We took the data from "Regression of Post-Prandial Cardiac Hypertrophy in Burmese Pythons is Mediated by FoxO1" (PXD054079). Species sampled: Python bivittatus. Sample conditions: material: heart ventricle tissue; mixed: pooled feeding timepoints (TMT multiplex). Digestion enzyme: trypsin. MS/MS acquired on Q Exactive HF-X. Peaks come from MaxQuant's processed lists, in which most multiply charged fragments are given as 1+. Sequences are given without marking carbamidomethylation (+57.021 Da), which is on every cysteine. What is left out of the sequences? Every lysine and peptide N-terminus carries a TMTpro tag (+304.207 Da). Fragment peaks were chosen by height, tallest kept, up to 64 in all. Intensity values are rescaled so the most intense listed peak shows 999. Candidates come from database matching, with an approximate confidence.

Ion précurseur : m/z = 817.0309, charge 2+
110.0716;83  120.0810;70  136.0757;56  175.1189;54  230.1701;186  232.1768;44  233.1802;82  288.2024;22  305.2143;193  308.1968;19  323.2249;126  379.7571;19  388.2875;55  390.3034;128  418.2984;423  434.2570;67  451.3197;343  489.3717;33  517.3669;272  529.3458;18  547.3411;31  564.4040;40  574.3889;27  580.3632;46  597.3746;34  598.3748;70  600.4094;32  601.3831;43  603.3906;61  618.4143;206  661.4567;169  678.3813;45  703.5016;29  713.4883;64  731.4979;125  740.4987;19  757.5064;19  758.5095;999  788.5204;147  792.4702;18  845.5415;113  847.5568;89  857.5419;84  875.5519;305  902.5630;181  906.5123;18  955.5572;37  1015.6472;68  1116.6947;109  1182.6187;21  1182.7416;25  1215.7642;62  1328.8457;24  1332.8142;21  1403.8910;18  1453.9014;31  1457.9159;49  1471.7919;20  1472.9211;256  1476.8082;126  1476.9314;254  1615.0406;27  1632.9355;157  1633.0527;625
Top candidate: LVTLGSPPLK
How sure: almost certain, 99%
Mods: only the fixed ones
Formula: C64[13C]14H135N13[15N]4O19
Calculated mass: 1632.0471 Da
Error: +0.1 ppm
Explained intensity: 68%
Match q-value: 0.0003
Observed mass: 1632.047 Da
Order taken from the database: none
Ion assignments:
cleaved tag: 305.2143
internal PPL: 308.1968
a1: 390.3034
b1: 418.2984
y1: 451.3197
a2: 489.3717
b2: 517.3669
y2: 564.4040
b3-H2O: 600.4094
b3: 618.4143
y3: 661.4567
a4: 703.5016
b4-H2O: 713.4883
b4: 731.4979
y4-H2O: 740.4987
y4: 758.5095
b5: 788.5204
y5: 845.5415
a6: 847.5568
b6-H2O: 857.5419
b6: 875.5519
y6: 902.5630
y7: 1015.6472
y8: 1116.6947
b9: 1182.7416
y9: 1215.7642
prec: 1633.0527